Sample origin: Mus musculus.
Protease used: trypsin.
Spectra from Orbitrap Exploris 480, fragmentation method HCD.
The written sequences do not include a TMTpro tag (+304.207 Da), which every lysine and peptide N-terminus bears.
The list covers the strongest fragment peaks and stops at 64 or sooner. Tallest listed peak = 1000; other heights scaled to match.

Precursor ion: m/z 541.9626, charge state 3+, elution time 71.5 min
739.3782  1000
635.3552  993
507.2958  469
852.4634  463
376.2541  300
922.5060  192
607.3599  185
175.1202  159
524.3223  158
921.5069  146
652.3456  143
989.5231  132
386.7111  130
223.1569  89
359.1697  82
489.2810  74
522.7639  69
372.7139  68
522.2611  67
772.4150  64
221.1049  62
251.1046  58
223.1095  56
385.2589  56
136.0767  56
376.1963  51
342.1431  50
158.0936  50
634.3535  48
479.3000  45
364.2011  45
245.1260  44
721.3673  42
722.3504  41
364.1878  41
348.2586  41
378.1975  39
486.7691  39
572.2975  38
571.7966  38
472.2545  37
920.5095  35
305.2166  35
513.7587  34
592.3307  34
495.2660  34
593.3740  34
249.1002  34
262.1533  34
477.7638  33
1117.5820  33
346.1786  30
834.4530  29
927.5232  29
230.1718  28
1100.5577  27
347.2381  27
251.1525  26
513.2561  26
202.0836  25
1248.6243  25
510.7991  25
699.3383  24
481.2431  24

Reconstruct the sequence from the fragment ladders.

A precursor at m/z 541.9626 with charge 3+ means a neutral mass of 1622.866 Da.

y ions read from the C-terminal end; the starting point is water plus a proton (19.018):
y1 175.1202: +156.1024 = R
y2 262.1533: +87.0331 = S
y3 376.1963: +114.0430 = N
y4 489.2810: +113.0847 = L/I
y5 652.3456: +163.0646 = Y
y6 739.3782: +87.0326 = S
y7 852.4634: +113.0852 = L/I
y8 989.5231: +137.0597 = H
y9 1117.5820: +128.0589 = Q
y10 1248.6243: +131.0423 = M
From the last y ion to the whole peptide (MH+): 375.25 = A with the terminal +304.21

The b series is read from the N-terminus and starts from a proton (1.007):
b1 376.2541: +375.2468 = A with the terminal +304.21
b2 507.2958: +131.0417 = M
b3 635.3552: +128.0594 = Q
b4 772.4150: +137.0598 = H

The match is the peptide AMQHISYLNSR. Its calculated mass is 1622.852 Da. These steps cannot tell L from I.

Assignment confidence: 0.99
Labelled peaks: Imm-Y = 136.0767; y1-NH3+ = 158.0936; y1+ = 175.1202; int. NS = 202.0836; int. SY-CO = 223.1095; int. HI-CO = 223.1569; y2-NH3+ = 245.1260; int. SY = 251.1046; int. HI = 251.1525; y2+ = 262.1533; whole tag = 305.2166; int. ISY-H2O = 346.1786; a1+ = 348.2586; y3-NH3+ = 359.1697; int. ISY = 364.1878; y3+ = 376.1963; b1+ = 376.2541; b4-NH3++ = 378.1975; b4++ = 386.7111; y4-NH3+ = 472.2545; b6-H2O++ = 477.7638; a2+ = 479.3000; b6++ = 486.7691; y4+ = 489.2810; y8++ = 495.2660; b2+ = 507.2958; a3+ = 607.3599; b3+ = 635.3552; y5+ = 652.3456; y6-H2O+ = 721.3673; y6-NH3+ = 722.3504; y6+ = 739.3782; b4+ = 772.4150; y7-H2O+ = 834.4530; y7+ = 852.4634; y8+ = 989.5231; y9-NH3+ = 1100.5577; y9+ = 1117.5820; y10+ = 1248.6243